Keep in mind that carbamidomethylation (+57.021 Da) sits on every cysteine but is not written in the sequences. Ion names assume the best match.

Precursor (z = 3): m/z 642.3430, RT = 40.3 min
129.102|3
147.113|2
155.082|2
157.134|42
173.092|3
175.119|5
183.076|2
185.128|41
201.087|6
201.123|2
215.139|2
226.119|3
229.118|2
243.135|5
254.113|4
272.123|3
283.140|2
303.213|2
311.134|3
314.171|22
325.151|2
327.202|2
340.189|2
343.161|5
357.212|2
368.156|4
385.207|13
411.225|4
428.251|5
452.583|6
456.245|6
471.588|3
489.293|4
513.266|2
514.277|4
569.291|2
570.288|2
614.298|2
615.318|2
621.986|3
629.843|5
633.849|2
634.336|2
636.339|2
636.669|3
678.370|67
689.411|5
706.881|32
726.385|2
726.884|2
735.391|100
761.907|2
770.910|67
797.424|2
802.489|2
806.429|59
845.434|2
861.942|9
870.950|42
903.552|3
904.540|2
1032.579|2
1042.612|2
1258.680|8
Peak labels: 155.082 GP internal, 157.134 a2, 173.092 EA-CO internal, 175.119 y1, 183.076 EA-H2O internal, 185.128 b2, 201.087 EA internal, 201.123 LS internal, 215.139 TL internal, 243.135 LE internal, 254.113 EAA-H2O internal, 272.123 EAA internal, 283.140 AGGP internal, 303.213 y2, 314.171 b3, 357.212 a4, 385.207 b4, 428.251 a5, 456.245 b5, 489.293 y3, 513.266 b6, 570.288 b7, 629.843 y10^2, 636.339 p-H2O^3, 636.669 p-NH3^3, 678.370 y11^2, 689.411 y5, 706.881 y12^2, 726.385 y13-H2O^2, 726.884 y13-NH3^2, 735.391 y13^2, 761.907 y14-H2O^2, 770.910 y14^2, 797.424 y15-H2O^2, 802.489 y6, 806.429 y15^2, 861.942 y16-H2O^2, 870.950 y16^2, 1032.579 y8, 1258.680 y10
Possible sequences: {"ALEAAGGPPEETLSLWKR": 0.99}
Monoisotopic mass: 1924.0054 Da
Error: +0.9 ppm
Intensity explained: 90%

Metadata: Experimental condition: run type: standard. The fragmentation method was HCD. Source: synthetic peptides.